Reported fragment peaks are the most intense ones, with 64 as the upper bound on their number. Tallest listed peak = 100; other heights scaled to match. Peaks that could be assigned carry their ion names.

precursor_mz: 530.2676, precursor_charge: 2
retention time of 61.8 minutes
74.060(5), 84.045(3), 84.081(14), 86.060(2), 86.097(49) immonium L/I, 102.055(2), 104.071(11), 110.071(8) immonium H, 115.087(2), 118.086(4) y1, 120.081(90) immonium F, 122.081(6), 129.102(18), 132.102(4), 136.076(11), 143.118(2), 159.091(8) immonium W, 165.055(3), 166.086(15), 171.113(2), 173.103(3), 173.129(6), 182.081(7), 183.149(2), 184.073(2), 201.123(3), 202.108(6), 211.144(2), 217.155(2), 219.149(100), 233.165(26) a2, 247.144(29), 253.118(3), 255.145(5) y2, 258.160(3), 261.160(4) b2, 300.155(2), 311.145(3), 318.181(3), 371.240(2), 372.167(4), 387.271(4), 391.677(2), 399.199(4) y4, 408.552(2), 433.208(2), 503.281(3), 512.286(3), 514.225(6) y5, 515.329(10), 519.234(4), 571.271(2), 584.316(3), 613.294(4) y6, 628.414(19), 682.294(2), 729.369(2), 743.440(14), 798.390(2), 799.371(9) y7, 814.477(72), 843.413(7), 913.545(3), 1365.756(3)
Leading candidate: FIWVDGSHV (very high, 99%)
Formula: C51H70N12O13 | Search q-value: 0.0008 | From protein: Low affinity immunoglobulin epsilon Fc receptor (FCER2, P06734)
Probable second peptide in the scan: YAHFPINVV [z=2] - y2 217.16, b3 372.17, b4 519.23, b6 729.37, b7 843.41

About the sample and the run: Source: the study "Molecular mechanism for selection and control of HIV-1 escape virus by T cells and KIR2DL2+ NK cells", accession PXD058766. The study covers Homo sapiens and Human immunodeficiency virus 1. The sample: strain: CD4.221-C*12:02; material: B lymphoblastoid cells; treatment: HIV-1 NL4-3 PolV472A infection; genotype: virus Pol V472A mutant; time: 3 days post infection; extract: HLA class I peptides (W6/32 immunoprecipitation); fraction: odd fraction pool. No enzymatic digestion preceded the measurement of these peptides. The instrument in this experiment was Q Exactive HF.